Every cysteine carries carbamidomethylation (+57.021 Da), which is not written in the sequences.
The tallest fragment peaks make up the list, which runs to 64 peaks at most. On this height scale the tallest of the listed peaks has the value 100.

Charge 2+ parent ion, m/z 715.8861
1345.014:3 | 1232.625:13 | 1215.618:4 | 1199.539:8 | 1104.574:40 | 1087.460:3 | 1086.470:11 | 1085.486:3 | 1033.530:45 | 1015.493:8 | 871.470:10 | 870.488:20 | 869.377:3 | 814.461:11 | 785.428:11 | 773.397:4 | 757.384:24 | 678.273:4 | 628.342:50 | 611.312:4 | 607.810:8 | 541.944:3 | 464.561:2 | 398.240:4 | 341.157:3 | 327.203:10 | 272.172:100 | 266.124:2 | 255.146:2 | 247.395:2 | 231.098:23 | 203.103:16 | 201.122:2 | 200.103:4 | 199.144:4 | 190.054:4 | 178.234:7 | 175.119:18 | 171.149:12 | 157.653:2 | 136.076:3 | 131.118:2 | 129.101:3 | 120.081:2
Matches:
- VVQAYLEPNIER - very high
PTMs: none
Formula: C64H103N17O20
Theoretical neutral mass: 1429.7565 Da
Mass error: +0.8 ppm
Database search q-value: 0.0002
Labelled peaks:
175.12 y1
628.34 y5
757.38 y6
1033.53 y8
1104.57 y9
1232.63 y10
199.14 b2
327.20 b3
398.24 b4
611.31 y5-NH3
607.81 y10-H2O++
171.15 a2
200.10 int QA
136.08 Imm-Y

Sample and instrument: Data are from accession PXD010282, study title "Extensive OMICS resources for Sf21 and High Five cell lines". The study's record names Spodoptera frugiperda and Trichoplusia ni. Cell pellets lysed by sonication in RapiGest, reduced/alkylated, TCA precipitated, LysC/trypsin digested, HLB desalted, offline high-pH RP fractionation into 10 pooled fractions; nanoLC-MS/MS DDA HCD on Orbitrap Fusion Lumos. Experimental condition: strain: High Five; material: cells; extract: tryptic peptides, high pH reversed-phase prefractionated; method: MaxQuant Andromeda peak list, HCD FTMS. For digestion, trypsin was used. The software merged each recognised isotope cluster into one peak at charge 1.